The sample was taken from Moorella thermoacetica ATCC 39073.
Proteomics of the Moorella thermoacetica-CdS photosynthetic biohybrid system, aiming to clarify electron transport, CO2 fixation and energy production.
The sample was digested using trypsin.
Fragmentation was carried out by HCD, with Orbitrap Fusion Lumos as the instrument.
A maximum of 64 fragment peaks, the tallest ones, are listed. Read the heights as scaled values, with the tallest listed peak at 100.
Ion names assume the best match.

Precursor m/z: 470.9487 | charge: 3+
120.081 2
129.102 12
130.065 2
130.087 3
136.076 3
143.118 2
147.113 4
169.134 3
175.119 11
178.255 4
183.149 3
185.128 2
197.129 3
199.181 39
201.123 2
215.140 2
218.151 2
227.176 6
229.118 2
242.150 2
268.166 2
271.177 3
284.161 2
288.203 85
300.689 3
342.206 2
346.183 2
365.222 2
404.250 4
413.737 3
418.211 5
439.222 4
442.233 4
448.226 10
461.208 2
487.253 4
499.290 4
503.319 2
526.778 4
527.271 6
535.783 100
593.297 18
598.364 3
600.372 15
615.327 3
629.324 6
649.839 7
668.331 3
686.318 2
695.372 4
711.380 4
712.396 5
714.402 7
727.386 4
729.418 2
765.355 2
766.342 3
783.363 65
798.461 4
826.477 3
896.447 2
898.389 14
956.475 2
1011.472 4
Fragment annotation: 147.113 y1 +K, 218.151 y2 +A, 404.250 y4 +SV, 503.319 y5 +V, 600.372 y6 +P, 300.689 y6++, 499.290 b4, 598.364 b5 +V, 712.396 b6 +N, 129.102 y1-H2O, 130.087 y1-NH3, 201.123 y2-NH3, 695.372 b6-NH3
Assignment: KEIQVNVPVSVAK (probable, 90%)
PTMs: none; Chemical formula: C63H111N17O19; Calculated monoisotopic mass: 1409.8242 Da; Precursor mass error: +0.0 ppm; Cleavages seen: 8 of 12; Protein: SLH domain-containing protein (Moth_2341, Q2RG12); Order taken from the database: K1-Q4, S10-V11